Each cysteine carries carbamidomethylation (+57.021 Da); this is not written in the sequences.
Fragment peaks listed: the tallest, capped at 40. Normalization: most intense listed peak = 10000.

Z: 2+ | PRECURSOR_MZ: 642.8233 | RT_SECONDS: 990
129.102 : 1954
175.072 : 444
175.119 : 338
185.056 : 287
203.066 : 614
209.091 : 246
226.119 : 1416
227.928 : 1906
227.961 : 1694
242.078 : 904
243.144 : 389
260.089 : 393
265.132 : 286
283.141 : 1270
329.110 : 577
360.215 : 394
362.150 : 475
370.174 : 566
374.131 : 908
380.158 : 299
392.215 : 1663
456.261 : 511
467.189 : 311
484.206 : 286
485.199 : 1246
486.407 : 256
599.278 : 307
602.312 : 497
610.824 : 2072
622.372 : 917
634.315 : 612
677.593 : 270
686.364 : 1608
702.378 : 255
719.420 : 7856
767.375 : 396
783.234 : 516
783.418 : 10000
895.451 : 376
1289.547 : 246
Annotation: 175.119 (y1) | 686.364 (y6) | 783.418 (y7) | 392.215 (y7²⁺) | 456.261 (y8²⁺) | 203.066 (b2) | 260.089 (b3) | 374.131 (b4) | 599.278 (b6) | 767.375 (b8) | 622.372 (y6-CH4SO) | 719.420 (y7-CH4SO) | 360.215 (y7-CH4SO²⁺) | 185.056 (b2-H2O) | 242.078 (b3-H2O) | 485.199 (b5-NH3) | 175.072 (a2) | 610.824 (precursor-CH4SO²⁺) | 634.315 (precursor-NH3²⁺) | 243.144 (internal-NK)
Match: DSGNKPPAM(ox)VPR
How sure: 99%
Mods: oxidation on M9 | Formula: C53H89N17O18S | Mass error: +2.2 ppm | Matched intensity: 70% | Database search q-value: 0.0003 | Organism: Heterocephalus glaber | Neutral mass: 1283.632 Da | Residues whose order the peaks leave open: D1-S2, P7-A8, M9-P11

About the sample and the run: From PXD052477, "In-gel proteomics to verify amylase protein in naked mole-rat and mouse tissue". Species listed for the study: Mus musculus and Heterocephalus glaber. The protease used was trypsin. Spectra from Orbitrap Exploris 480, fragmentation method HCD.